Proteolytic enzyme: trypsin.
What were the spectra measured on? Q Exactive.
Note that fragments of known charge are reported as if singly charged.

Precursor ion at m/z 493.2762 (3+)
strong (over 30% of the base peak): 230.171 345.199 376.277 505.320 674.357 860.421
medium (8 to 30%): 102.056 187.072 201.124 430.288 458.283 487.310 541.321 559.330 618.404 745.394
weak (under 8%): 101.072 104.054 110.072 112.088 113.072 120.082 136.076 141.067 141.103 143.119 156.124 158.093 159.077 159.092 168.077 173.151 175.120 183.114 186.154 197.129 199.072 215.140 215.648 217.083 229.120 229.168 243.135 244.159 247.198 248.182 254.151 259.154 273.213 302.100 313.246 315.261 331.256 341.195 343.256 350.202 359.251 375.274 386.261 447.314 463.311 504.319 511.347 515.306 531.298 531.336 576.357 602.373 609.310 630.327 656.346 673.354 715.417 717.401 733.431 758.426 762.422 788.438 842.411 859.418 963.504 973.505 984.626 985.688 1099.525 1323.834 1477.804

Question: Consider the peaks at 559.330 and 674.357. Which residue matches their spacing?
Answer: The match is aspartate (D): gap 115.027, residue mass 115.027.

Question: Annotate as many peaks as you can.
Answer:
  376.277 y1 +K[+229.1629]
  505.320 y2 +E
  618.404 y3 +L
  733.431 y4 +D
  345.199 b1 +[+229.1629]-D
  458.283 b2 +L
  559.330 b3 +T
  674.357 b4 +D
  745.394 b5 +A
  860.421 b6 +D
  973.505 b7 +L
  359.251 y1-17
  487.310 y2-18
  244.159 y2-18^2+
  715.417 y4-18
  541.321 b3-18
  656.346 b4-18
  842.411 b6-18
  430.288 a2
  531.336 a3
  717.401 a5
  159.077 internal DA-28
  187.072 internal DA
  197.129 internal LT-18
  199.072 internal TD-18
  201.124 internal DL-28
  215.140 internal LT
  217.083 internal TD
  229.120 internal DL
  243.135 internal LE
  302.100 internal DAD
  102.056 immonium E
  230.171 cleaved tag

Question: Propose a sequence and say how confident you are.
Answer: [+229.1629]-DLTDADLEK[+229.1629] [99%]

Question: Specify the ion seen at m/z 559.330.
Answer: The identity of the m/z 559.330 peak is b3: the first 3 residues (DLT), charge 1+.

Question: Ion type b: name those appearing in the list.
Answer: b1, b2, b3, b4, b5, b6 and b7.

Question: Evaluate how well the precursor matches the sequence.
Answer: Error -0.7 ppm vs. calculated m/z 493.2765.

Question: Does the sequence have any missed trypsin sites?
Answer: No missed sites.